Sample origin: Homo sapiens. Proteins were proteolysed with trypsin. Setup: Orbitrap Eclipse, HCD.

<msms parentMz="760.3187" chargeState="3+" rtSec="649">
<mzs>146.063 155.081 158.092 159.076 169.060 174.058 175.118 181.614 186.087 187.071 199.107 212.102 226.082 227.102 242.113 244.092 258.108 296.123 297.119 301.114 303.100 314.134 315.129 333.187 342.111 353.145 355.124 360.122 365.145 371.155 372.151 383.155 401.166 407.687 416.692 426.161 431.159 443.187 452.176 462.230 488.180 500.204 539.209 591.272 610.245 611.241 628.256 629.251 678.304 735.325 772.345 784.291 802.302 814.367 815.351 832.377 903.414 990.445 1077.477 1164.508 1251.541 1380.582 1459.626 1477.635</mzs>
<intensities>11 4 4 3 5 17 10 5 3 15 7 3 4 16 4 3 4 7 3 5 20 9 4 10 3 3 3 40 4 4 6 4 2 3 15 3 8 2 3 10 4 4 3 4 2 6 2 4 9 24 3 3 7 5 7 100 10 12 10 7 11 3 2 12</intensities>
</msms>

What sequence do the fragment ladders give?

Precursor neutral mass is 2277.934 Da (m/z 760.3187, charge state 3+).

y-ion series, C-terminus onward, starting at 19.018 (water plus a proton):
y1 175.118: +156.100 = R
y3 333.187: +158.069 = a gap that could be A + S, or G + T
y4 462.230: +129.043 = E
y5 591.272: +129.042 = E
y6 678.304: +87.032 = S
y7 735.325: +57.021 = G
y8 832.377: +97.052 = P
y9 903.414: +71.037 = A
y10 990.445: +87.031 = S
y11 1077.477: +87.032 = S
y12 1164.508: +87.031 = S
y13 1251.541: +87.033 = S
y14 1380.582: +129.041 = E
y15 1477.635: +97.053 = P
Last y ion to MH+: 801.31 = an unresolved gap

b ions, from the N-terminus, starting at a proton (1.007):
b1 174.058: +173.051 = M with the terminal +42.01
b2 303.100: +129.042 = E
b3 360.122: +57.022 = G
b4 431.159: +71.037 = A
b5 488.180: +57.021 = G
b? 802.302: +314.122 = a gap that could be Q + W

So far the sequence reads [Acetyl]-MEGAG<gap 314.122>PESSSSAPGSEE<gap 158.069>R, with masses in place of the unread parts.

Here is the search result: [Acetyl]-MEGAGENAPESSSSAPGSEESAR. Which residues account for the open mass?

314.122 = ENA (calculated 314.123)
158.069 = SA (calculated 158.069)
The peptide's calculated mass is 2277.929 Da.

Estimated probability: 99%
Assignments:
* 146.063 = a1+
* 155.081 = int(PG)
* 158.092 = y1-NH3+
* 159.076 = int(SA)
* 169.060 = int(EG-H2O)
* 174.058 = b1+
* 175.118 = y1+
* 186.087 = int(NA)
* 187.071 = int(EG)
* 199.107 = int(PE-CO)
* 226.082 = int(EN-H2O)
* 227.102 = int(PE)
* 242.113 = int(PGS)
* 244.092 = int(EN)
* 258.108 = int(EGA)
* 296.123 = int(PES-H2O)
* 297.119 = int(ENA-H2O)
* 301.114 = int(GEN)
* 303.100 = b2+
* 314.134 = int(PES)
* 315.129 = int(ENA)
* 333.187 = y3+
* 342.111 = b3-H2O+
* 360.122 = b3+
* 371.155 = int(PGSE)
* 372.151 = int(AGEN)
* 401.166 = int(PESS)
* 407.687 = y8-H2O++
* 416.692 = y8++
* 431.159 = b4+
* 462.230 = y4+
* 488.180 = b5+
* 591.272 = y5+
* 678.304 = y6+
* 735.325 = y7+
* 784.291 = b8-H2O+
* 802.302 = b8+
* 814.367 = y8-H2O+
* 815.351 = y8-NH3+
* 832.377 = y8+
* 903.414 = y9+
* 990.445 = y10+
* 1077.477 = y11+
* 1164.508 = y12+
* 1251.541 = y13+
* 1380.582 = y14+
* 1459.626 = y15-H2O+
* 1477.635 = y15+